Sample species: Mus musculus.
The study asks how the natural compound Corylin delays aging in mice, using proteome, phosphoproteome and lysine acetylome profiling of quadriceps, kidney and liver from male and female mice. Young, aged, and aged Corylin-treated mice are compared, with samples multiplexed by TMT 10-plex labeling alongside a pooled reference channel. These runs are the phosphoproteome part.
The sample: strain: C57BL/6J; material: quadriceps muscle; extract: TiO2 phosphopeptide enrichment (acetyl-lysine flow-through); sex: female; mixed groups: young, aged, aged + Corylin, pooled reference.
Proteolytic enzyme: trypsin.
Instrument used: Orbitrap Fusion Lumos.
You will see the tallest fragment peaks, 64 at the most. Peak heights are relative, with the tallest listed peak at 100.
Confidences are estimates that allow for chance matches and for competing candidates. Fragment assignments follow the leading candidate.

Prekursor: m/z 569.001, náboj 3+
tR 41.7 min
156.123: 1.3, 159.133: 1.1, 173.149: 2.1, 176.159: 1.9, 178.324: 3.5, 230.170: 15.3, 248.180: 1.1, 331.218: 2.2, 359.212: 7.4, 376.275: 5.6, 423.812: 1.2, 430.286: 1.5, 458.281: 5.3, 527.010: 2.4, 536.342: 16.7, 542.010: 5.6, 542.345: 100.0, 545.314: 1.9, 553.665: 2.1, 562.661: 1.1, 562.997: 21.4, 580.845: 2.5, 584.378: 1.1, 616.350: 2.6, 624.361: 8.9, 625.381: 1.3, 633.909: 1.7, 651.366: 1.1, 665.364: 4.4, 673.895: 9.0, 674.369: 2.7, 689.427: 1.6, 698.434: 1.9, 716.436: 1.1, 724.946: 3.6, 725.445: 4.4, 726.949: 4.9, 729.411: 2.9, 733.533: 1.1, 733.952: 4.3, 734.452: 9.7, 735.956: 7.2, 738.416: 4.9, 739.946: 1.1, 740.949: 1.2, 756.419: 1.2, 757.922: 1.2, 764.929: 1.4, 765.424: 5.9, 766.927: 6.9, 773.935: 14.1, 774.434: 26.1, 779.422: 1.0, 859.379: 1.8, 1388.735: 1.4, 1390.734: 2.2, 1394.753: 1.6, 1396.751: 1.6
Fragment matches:
376.275,y1 +K[TMT6plex]
733.533,y2 +K[TMT6plex]
423.812,y3^2 +I
580.845,y5^2 +AY[Phospho]
624.361,y6^2 +S
673.895,y7^2 +V
359.212,b1 +[TMT6plex]-E
458.281,b2 +V
545.314,b3 +S
616.350,b4 +A
859.379,b5 +Y[Phospho]
665.364,b7^2 +IK[TMT6plex]
331.218,a1
430.286,a2
536.342,precursor-H3PO4^3
562.997,precursor-H2O^3
230.170,cleaved tag
Peptide call: [TMT6plex]-EVSAY[Phospho]IK[TMT6plex]K[TMT6plex] [firm, 99%]
Modified residues: a TMT 6/10/11-plex tag on the N-terminus, phosphorylation on Y5, a TMT 6/10/11-plex tag on K7 and a TMT 6/10/11-plex tag on K8
Chemical formula: C67[13C]12H133N13[15N]3O22P
Monoisotopic mass: 1703.9832 Da
Bond coverage: 7 of 7
Protein's organism: Mus musculus
Residues whose order the peaks leave open: none